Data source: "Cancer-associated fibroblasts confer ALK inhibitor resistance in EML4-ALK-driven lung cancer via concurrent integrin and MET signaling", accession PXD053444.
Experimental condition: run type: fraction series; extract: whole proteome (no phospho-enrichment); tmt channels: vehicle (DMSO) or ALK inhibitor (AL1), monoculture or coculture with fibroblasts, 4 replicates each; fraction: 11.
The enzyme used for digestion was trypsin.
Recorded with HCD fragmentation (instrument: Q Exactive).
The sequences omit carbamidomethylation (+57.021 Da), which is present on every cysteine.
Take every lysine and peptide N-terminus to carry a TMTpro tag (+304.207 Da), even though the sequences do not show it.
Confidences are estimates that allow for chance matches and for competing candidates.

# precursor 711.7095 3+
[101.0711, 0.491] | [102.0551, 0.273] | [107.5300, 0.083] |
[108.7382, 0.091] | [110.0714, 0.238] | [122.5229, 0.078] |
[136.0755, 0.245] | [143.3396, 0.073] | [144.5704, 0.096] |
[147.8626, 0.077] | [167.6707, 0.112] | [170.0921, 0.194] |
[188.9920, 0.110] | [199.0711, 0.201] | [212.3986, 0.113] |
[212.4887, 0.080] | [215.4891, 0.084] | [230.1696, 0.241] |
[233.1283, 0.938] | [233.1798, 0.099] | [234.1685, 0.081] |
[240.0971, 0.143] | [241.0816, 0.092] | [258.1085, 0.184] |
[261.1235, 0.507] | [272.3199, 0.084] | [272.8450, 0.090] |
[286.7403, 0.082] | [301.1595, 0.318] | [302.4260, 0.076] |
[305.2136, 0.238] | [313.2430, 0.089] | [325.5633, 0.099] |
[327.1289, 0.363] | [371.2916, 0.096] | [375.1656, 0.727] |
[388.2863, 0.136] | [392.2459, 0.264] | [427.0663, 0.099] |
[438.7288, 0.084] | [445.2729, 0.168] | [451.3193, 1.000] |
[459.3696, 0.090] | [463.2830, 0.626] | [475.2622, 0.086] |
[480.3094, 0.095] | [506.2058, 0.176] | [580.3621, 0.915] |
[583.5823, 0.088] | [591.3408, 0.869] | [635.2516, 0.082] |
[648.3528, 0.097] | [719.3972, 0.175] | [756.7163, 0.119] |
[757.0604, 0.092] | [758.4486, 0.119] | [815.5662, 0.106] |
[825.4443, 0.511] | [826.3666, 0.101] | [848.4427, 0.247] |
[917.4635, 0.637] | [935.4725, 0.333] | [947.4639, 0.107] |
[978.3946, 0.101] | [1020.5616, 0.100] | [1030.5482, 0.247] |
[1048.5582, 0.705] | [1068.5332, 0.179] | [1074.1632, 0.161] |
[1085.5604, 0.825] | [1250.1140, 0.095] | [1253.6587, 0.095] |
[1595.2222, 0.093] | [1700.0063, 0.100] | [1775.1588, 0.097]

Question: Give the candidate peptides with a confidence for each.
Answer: SAQQESLPYNMEK
Confidence: 99%

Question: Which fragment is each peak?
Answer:
101.0711	Imm-Q
102.0551	Imm-E
136.0755	Imm-Y
233.1283	int. PY-CO
240.0971	int. QE-H2O
258.1085	int. QE
261.1235	int. PY
305.2136	whole tag
375.1656	int. PYN
392.2459	b_1
445.2729	b_2-H2O
451.3193	y_1
463.2830	b_2
506.2058	int. PYNM
580.3621	y_2
591.3408	b_3
635.2516	int. PYNME
719.3972	b_4
825.4443	y_4
848.4427	b_5
917.4635	b_6-H2O
935.4725	b_6
1020.5616	a_7
1030.5482	b_7-H2O
1048.5582	b_7
1068.5332	y_6-NH3
1085.5604	y_6

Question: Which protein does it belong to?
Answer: Transport and Golgi organization protein 1 homolog (MIA3, Q5JRA6), residues 961 to 973.

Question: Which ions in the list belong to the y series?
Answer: y1, y2, y4 and y6.